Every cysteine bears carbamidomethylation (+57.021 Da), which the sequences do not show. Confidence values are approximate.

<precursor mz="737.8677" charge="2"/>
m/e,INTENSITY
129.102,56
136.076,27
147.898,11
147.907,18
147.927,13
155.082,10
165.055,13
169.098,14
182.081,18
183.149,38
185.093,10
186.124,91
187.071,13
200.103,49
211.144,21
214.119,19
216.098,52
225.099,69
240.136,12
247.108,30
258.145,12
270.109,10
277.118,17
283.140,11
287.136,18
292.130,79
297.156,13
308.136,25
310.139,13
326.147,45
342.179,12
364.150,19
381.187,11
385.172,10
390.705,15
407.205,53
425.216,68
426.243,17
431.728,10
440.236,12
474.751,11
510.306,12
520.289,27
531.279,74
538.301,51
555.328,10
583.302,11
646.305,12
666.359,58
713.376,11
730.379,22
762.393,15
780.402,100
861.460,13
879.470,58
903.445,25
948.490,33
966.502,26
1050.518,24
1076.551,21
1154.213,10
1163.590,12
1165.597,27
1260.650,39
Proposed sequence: SHTVIQNVSQAQY, 99%
Mods: none
Elemental formula: C63H99N19O22
Calculated mass: 1473.7212 Da
Matched intensity: 67%
Protein match: V-type proton ATPase subunit D (vha-14, P34462)
Protein positions: 82-94
Organism: Caenorhabditis elegans
Measured neutral mass: 1473.721 Da
Residues the ladder does not order: S1-H2, Q10-A11
Peak annotations:
| m/z | ion |
|---|---|
| 182.081 | y1 |
| 310.139 | y2 |
| 1050.518 | y9 |
| 225.099 | b2 |
| 326.147 | b3 |
| 425.216 | b4 |
| 538.301 | b5 |
| 666.359 | b6 |
| 780.402 | b7 |
| 390.705 | b7(2+) |
| 879.470 | b8 |
| 440.236 | b8(2+) |
| 966.502 | b9 |
| 1165.597 | b11 |
| 583.302 | b11(2+) |
| 292.130 | y2-H2O |
| 364.150 | y3-NH3 |
| 308.136 | b3-H2O |
| 407.205 | b4-H2O |
| 520.289 | b5-H2O |
| 762.393 | b7-H2O |
| 861.460 | b8-H2O |
| 431.728 | b8-NH3(2+) |
| 948.490 | b9-H2O |
| 474.751 | b9-H2O(2+) |
| 1076.551 | b10-H2O |
| 510.306 | a5 |
| 186.124 | internal-NV-CO |
| 200.103 | internal-QA |
| 214.119 | internal-NV |
| 216.098 | internal-SQ |
| 287.136 | internal-SQA |
| 342.179 | internal-QNV |
| 136.076 | imm. Y |

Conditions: Derived from Caenorhabditis elegans. Conditions of this sample: strain: syp-4::ha(ie29); gfp::cosa-1(meIs8); genotype: HA-tagged SYP-4, GFP-tagged COSA-1; material: meiotic nuclei from germline; time: young adult (48 hours after L1); medium: peptone-enriched nematode growth medium with E. coli OP50; treatment: bait: anti-HA antibody (SYP-4::HA); extract: anti-HA immunoprecipitation, in-gel digestion. The digesting enzyme was chymotrypsin.